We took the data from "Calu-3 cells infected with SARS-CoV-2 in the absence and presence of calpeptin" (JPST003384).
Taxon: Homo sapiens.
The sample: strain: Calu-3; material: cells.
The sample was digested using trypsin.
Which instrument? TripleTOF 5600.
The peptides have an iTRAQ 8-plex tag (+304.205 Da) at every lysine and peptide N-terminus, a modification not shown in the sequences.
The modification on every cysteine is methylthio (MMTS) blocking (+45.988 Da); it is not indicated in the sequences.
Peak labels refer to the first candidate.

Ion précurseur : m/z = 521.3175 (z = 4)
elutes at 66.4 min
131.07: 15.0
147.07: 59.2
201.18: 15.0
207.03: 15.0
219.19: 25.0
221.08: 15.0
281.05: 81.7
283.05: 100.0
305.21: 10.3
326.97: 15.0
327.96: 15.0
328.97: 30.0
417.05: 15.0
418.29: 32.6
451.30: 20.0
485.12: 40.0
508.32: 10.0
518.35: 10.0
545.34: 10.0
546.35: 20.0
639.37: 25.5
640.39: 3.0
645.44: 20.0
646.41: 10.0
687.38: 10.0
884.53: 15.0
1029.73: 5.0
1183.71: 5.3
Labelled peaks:
| m/z | ion |
|---|---|
| 418.29 | b1 |
| 639.37 | y3 |
| 546.35 | b2 |
| 305.21 | tag ion |
| 518.35 | a2 |
First choice: IQVLGSLVSLEMGK (60%)
Observed mass: 2081.241 Da